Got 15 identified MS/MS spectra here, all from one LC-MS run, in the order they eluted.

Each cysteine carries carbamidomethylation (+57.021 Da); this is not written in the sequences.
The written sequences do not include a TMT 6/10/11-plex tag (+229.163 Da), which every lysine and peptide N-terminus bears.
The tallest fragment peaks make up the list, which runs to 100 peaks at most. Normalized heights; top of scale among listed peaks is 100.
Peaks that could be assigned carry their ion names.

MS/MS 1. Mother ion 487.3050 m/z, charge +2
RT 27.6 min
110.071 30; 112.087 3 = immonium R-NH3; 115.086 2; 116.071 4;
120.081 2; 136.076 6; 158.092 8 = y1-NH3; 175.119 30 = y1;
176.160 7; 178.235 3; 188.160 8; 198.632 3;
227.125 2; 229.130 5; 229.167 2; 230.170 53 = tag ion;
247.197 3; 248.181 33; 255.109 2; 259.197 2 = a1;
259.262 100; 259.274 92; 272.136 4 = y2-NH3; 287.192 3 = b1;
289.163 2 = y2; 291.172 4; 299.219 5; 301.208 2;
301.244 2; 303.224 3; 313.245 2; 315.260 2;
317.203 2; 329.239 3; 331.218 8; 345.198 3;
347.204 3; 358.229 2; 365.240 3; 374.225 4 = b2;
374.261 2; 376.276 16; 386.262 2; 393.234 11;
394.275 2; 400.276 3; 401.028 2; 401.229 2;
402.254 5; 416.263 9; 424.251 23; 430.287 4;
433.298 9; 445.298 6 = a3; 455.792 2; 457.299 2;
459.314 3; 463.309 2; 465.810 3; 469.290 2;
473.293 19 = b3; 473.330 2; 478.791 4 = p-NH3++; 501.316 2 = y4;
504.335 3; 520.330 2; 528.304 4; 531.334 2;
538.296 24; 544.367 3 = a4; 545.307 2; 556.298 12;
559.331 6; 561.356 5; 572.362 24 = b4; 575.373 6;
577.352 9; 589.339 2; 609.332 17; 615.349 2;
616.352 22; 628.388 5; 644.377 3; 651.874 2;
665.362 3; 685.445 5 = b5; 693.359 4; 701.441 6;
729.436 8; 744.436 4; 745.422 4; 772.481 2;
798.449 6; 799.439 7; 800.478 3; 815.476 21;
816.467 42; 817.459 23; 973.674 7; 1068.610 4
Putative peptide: GSVVLNR, 90%
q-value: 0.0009
Organism: Bacillus subtilis
Likely also present: TVEGIAR/2 at m/z 487.80, with 416.263 (y4); 430.287 (b2); 545.307 (y5); 559.331 (b3); 616.352 (b4); 644.377 (y6); 729.436 (b5); 800.478 (b6)

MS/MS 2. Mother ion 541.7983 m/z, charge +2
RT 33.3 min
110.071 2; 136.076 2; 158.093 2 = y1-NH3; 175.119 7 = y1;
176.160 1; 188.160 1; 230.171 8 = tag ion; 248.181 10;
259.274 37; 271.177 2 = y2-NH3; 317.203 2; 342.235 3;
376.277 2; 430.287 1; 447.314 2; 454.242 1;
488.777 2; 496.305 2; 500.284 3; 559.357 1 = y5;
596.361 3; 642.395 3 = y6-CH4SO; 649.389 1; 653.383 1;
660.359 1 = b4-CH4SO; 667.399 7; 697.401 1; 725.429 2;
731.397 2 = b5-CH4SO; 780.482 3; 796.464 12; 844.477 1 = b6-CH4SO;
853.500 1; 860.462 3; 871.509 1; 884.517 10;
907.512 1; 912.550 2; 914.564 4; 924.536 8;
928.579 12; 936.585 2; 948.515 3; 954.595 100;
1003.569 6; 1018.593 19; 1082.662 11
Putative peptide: M(+15.99)M(+15.99)LSALR, 90%
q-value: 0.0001
Organism: Bacillus subtilis

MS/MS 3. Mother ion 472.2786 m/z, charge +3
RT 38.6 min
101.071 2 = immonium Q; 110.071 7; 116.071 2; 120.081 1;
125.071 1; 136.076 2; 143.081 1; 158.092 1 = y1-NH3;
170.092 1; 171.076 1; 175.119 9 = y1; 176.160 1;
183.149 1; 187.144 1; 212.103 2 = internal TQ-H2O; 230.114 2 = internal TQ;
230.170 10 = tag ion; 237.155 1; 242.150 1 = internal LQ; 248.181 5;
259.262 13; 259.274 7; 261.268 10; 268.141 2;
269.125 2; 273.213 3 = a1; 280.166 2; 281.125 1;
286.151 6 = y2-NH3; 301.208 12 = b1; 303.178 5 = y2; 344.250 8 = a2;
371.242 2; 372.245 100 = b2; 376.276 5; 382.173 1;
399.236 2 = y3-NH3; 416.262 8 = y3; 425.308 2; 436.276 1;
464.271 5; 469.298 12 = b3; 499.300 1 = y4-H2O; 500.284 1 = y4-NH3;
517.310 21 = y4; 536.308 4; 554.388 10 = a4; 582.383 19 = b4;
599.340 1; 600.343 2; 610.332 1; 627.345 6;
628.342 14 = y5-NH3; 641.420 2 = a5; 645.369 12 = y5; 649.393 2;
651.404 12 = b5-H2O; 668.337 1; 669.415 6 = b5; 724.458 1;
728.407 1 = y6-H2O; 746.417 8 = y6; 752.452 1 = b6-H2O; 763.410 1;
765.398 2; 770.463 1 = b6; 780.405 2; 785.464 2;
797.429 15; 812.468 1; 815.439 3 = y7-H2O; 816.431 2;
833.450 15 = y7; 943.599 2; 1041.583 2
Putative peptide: AAPISTQTLQR, 99%
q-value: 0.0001
Organism: Bacillus subtilis

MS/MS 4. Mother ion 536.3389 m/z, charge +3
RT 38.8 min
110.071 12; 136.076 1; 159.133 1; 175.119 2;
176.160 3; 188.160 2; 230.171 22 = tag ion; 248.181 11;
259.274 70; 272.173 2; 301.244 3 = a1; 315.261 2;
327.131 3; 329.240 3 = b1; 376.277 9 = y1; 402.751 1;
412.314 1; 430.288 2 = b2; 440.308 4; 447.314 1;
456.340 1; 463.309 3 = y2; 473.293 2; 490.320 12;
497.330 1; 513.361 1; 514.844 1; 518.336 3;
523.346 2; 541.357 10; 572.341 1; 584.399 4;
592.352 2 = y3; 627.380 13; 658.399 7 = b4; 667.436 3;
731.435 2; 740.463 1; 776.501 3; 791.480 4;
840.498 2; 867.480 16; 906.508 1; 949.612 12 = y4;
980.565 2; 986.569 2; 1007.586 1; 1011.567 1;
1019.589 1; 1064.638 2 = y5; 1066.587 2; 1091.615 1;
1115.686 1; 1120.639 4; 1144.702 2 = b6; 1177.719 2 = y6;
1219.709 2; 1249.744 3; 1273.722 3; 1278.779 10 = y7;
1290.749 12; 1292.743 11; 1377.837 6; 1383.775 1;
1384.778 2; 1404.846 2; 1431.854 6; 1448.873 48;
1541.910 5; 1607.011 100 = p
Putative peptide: VTIDKESK, 90%
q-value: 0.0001
Organism: Bacillus subtilis
Likely also present: PLTPNDIHNK/3 at m/z 536.32, with 440.308 (b2); 490.320 (y2); 541.357 (b3); 627.380 (y3); 740.463 (y4); 867.480 (b6); 980.565 (b7); 1066.587 (y7)

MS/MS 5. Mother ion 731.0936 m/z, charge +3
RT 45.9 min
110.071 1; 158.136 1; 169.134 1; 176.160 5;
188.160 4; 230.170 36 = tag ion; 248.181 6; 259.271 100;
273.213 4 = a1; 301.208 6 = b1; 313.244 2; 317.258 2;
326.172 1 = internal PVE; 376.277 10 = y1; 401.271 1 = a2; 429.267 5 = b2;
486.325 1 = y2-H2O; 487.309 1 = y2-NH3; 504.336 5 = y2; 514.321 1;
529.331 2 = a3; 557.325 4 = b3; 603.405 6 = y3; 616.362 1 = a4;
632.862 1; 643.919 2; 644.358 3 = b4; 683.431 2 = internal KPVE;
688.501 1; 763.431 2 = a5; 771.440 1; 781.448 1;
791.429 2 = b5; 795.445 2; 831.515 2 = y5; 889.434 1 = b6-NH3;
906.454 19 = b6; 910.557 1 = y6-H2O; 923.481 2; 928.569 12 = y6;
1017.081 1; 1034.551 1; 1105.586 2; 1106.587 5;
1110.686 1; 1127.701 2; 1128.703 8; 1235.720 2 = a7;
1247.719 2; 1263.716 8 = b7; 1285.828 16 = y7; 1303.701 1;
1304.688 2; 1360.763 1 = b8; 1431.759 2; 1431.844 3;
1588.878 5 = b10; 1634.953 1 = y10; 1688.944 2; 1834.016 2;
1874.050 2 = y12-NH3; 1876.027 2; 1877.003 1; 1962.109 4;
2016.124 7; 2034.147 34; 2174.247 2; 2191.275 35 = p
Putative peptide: AQQSFDKPVEVQK, 99%
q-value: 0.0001
Organism: Bacillus subtilis

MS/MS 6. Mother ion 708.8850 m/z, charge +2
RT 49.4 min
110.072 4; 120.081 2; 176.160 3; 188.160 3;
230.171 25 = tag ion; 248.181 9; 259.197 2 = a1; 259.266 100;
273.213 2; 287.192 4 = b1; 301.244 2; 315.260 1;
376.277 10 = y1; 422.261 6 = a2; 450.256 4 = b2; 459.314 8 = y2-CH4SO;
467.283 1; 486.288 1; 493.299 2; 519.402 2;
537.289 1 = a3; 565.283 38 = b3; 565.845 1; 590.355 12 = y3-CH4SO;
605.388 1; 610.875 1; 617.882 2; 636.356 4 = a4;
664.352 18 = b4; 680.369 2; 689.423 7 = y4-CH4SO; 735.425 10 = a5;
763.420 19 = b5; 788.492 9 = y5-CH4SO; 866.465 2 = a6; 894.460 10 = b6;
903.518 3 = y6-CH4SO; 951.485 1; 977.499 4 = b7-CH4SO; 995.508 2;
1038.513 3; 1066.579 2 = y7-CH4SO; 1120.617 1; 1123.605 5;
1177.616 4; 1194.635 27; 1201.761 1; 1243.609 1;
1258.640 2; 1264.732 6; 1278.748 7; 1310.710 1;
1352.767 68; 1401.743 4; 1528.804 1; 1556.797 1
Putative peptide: GYDVVMM(+15.99)K, 95%
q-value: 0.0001
Organism: Bacillus subtilis

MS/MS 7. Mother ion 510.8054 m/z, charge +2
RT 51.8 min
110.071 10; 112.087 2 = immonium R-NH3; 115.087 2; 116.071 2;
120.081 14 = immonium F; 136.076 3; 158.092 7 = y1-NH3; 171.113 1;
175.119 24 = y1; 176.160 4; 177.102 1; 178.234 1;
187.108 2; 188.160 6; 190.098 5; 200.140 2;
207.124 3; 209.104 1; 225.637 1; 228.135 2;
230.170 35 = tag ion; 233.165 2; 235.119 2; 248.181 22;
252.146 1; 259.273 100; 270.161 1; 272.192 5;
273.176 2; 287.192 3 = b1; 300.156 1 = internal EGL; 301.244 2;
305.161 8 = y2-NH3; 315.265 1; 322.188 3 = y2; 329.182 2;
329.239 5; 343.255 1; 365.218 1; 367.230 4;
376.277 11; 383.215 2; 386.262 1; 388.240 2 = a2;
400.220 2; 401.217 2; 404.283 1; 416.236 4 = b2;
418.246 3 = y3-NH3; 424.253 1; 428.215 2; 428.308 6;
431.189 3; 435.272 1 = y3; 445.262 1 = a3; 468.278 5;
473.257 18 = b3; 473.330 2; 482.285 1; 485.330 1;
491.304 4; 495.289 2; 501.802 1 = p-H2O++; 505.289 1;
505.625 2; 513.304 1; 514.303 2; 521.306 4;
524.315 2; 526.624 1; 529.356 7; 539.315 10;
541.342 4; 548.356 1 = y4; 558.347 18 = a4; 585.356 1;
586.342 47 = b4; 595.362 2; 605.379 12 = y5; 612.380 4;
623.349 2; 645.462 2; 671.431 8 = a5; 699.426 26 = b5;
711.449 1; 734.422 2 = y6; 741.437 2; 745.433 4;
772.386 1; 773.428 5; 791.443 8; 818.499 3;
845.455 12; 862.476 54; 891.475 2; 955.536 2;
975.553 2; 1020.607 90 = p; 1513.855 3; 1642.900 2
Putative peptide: GEGLLFR, 99%
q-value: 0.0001
Organism: Bacillus subtilis

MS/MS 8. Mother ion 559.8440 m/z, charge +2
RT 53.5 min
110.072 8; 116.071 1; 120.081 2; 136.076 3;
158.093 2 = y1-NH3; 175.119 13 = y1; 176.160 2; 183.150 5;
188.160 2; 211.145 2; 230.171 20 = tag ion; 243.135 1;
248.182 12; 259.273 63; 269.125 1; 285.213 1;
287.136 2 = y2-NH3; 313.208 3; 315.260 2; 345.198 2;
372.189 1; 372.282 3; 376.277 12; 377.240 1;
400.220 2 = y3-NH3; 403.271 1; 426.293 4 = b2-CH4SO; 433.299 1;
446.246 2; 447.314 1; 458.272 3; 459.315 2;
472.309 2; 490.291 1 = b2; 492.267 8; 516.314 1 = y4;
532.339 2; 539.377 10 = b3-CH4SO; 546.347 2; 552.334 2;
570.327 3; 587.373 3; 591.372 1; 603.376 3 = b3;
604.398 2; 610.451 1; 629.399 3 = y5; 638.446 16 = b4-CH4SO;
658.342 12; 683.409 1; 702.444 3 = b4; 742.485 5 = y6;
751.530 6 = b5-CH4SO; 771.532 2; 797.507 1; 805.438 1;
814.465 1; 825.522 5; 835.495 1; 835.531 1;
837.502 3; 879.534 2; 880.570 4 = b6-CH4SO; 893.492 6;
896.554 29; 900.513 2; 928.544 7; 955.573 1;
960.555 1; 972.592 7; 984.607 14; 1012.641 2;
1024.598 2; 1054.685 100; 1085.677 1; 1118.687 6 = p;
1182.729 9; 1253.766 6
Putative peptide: M(+15.99)LLVIER, 90%
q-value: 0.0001
Organism: Bacillus subtilis

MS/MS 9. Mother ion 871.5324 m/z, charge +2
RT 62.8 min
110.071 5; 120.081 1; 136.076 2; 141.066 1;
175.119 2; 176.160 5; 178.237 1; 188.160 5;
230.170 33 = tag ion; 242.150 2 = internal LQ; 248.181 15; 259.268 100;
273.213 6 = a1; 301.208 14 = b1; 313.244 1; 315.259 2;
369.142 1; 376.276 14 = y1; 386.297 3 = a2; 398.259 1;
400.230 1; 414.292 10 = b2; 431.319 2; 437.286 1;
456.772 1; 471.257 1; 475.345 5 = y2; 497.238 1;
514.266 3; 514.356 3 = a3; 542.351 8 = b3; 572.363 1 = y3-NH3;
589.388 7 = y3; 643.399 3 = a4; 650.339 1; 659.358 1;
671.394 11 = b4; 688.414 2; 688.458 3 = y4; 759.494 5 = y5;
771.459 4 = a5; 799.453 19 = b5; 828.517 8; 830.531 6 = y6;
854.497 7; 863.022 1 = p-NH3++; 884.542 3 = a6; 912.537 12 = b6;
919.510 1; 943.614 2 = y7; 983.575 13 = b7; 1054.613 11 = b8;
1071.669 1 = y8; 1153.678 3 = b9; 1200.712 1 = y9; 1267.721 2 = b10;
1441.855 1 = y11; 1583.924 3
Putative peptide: ALQEQLAAVNVK, 99%
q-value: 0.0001
Organism: Bacillus subtilis

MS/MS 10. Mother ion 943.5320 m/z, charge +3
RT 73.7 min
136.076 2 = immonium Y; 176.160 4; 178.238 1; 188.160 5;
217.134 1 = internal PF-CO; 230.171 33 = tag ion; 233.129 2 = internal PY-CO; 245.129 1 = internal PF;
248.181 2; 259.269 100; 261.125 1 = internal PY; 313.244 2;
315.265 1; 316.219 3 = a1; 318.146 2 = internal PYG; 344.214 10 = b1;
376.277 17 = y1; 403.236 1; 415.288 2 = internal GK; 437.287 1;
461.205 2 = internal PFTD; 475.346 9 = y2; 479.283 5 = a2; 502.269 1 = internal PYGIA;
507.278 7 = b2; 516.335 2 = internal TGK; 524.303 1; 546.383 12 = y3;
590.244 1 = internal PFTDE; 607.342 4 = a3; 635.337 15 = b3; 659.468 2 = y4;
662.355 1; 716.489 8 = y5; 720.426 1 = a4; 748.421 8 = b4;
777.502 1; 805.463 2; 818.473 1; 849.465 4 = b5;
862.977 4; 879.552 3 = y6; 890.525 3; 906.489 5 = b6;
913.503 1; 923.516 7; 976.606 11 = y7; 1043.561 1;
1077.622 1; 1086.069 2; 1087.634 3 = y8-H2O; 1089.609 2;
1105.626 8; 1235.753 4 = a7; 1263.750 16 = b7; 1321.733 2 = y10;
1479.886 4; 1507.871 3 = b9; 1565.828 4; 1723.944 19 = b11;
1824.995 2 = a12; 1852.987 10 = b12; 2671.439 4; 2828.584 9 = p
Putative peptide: NYQLTGKPFTDEPYGIAVK, 99%
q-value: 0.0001
Organism: Bacillus subtilis

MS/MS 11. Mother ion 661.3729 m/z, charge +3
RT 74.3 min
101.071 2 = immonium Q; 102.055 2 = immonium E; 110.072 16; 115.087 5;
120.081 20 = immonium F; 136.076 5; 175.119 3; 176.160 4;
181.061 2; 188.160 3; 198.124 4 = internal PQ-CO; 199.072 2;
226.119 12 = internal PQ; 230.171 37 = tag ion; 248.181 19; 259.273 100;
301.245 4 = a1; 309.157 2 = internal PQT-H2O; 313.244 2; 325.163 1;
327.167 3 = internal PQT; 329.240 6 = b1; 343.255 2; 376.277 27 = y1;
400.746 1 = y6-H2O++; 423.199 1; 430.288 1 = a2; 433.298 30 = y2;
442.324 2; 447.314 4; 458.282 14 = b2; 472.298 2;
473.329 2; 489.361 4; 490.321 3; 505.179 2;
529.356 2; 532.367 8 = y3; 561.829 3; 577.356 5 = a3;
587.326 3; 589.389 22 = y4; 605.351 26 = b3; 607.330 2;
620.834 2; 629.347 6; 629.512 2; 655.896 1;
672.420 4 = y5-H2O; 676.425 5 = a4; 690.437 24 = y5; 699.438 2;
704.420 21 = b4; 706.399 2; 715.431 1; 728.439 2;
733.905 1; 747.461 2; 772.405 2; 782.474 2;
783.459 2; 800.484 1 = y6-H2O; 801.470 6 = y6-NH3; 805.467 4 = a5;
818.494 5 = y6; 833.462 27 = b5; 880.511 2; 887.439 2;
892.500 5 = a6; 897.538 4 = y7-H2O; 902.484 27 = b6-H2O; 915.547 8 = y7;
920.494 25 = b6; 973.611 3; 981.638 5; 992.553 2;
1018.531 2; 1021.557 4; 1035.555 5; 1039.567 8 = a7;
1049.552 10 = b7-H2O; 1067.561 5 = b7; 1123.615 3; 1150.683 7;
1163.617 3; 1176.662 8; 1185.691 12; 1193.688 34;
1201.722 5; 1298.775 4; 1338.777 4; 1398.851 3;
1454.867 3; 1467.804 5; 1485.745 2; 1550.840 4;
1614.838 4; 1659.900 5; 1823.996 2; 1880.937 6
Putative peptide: VEFVESFPQTGVGK, 99%
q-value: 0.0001
Organism: Bacillus subtilis

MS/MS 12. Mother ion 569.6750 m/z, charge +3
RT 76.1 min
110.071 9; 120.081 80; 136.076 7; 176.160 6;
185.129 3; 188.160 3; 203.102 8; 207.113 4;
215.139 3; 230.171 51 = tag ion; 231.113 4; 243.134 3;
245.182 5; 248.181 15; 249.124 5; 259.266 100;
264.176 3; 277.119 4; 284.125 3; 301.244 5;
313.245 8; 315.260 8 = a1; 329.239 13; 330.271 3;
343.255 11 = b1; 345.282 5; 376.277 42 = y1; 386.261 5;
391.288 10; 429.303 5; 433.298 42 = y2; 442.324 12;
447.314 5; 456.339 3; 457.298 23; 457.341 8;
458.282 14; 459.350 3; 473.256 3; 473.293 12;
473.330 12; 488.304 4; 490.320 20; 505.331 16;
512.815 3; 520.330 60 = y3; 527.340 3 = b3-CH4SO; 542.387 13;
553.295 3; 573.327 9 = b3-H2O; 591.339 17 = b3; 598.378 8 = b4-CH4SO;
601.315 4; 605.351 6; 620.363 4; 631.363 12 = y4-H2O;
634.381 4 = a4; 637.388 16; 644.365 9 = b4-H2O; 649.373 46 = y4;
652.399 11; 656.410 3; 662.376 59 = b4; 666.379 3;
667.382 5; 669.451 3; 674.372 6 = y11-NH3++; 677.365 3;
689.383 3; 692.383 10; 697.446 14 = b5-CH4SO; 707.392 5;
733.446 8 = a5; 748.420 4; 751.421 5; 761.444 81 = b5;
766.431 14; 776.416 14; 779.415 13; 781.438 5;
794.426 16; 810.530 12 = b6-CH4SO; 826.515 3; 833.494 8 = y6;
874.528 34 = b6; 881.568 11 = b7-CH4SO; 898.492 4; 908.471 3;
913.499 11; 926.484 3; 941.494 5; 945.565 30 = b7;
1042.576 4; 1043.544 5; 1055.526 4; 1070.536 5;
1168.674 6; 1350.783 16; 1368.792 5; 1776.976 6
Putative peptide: IM(+15.99)TAVLAIESGK, 99%
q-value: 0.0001
Organism: Bacillus subtilis

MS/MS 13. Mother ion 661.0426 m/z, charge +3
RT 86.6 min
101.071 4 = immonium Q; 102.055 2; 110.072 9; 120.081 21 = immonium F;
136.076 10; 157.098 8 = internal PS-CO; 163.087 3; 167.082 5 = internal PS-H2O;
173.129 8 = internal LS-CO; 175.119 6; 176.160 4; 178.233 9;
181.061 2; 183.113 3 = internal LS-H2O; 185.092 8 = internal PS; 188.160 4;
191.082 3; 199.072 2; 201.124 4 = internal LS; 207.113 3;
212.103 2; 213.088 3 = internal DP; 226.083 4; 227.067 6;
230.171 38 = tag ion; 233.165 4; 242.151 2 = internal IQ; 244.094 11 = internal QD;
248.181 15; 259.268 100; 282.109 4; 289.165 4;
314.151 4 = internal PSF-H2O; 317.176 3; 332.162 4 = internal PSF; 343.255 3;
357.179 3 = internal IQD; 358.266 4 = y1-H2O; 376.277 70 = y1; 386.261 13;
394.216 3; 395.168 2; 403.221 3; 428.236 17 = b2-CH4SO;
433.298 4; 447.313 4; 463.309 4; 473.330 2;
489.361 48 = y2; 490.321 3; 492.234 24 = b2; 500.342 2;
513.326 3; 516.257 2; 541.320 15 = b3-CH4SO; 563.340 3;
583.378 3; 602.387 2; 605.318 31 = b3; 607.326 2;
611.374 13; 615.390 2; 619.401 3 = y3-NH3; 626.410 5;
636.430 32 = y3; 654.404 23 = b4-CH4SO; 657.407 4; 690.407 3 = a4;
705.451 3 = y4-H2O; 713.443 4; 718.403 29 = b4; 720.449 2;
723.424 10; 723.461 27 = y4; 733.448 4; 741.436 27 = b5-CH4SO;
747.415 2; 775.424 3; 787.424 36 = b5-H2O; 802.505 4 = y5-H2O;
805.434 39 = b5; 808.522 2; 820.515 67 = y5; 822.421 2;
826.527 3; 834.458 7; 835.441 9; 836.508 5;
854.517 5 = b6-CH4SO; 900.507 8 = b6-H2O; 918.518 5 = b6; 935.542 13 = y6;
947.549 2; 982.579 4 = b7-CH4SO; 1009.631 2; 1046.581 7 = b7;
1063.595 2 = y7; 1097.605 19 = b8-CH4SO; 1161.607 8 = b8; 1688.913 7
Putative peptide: M(+15.99)DLLSIQDPSFLK, 99%
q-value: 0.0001
Organism: Bacillus subtilis

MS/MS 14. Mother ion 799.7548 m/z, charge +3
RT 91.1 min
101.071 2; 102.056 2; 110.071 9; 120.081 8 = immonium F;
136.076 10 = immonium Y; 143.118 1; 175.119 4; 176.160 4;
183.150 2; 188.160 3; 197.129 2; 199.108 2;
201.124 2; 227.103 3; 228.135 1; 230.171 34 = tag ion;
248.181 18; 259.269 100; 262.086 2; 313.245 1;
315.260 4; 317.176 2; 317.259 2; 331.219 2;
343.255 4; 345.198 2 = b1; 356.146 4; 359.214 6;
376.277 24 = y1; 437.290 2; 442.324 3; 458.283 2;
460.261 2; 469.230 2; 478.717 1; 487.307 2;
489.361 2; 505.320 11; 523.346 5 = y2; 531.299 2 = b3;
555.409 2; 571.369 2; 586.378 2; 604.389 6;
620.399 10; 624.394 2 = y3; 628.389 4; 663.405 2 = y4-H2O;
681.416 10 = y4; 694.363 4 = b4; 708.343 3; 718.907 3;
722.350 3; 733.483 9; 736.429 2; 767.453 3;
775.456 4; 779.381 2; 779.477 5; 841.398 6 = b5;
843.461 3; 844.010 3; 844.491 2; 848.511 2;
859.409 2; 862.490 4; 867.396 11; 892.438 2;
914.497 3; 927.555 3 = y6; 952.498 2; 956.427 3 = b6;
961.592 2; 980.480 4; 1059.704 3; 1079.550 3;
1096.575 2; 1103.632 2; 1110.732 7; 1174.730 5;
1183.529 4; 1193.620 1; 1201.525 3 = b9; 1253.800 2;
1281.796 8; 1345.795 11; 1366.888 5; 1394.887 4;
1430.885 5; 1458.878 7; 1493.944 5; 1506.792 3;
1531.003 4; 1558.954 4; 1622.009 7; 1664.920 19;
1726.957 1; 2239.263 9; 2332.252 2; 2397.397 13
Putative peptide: DVSYM(+15.99)DSTGLGVFVGTFK, 99%
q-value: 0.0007
Organism: Bacillus subtilis

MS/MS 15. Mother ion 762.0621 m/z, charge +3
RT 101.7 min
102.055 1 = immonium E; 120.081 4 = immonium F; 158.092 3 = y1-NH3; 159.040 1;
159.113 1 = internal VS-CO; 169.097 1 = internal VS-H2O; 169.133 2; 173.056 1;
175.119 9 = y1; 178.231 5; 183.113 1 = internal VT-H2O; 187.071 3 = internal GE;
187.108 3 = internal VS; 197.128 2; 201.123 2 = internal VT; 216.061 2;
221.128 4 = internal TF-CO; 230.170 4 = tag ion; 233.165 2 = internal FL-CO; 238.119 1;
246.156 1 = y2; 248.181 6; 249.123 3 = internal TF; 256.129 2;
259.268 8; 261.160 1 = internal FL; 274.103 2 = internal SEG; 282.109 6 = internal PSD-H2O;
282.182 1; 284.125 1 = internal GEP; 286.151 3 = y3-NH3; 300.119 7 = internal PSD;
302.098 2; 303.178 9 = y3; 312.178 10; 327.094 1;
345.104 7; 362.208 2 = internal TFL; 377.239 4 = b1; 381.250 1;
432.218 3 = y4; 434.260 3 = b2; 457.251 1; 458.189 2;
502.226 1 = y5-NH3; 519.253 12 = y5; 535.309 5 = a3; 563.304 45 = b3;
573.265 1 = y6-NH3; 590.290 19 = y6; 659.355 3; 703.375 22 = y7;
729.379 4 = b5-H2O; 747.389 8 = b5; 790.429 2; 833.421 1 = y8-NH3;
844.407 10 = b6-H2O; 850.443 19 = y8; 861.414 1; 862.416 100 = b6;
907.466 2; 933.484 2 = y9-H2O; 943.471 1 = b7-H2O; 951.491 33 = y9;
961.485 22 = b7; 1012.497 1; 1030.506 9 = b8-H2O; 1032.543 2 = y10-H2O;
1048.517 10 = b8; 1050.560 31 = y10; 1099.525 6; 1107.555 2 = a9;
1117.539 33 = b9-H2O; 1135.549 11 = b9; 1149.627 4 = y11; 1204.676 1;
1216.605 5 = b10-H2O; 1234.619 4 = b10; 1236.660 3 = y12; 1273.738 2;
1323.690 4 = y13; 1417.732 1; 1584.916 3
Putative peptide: FGEPSDVSSVVTFLASEGAR, 99%
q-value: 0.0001
Organism: Bacillus subtilis

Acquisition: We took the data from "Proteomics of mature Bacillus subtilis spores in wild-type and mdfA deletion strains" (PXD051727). Sample organism: Bacillus subtilis PY79. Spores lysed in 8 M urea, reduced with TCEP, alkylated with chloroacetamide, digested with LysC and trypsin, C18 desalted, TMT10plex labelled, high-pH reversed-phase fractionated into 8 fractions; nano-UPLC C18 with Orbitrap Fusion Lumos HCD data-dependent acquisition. Recorded for this sample: strain: PY79; material: mature spores; extract: high pH reversed-phase peptide fraction; fraction: 5. The proteins were cleaved with trypsin.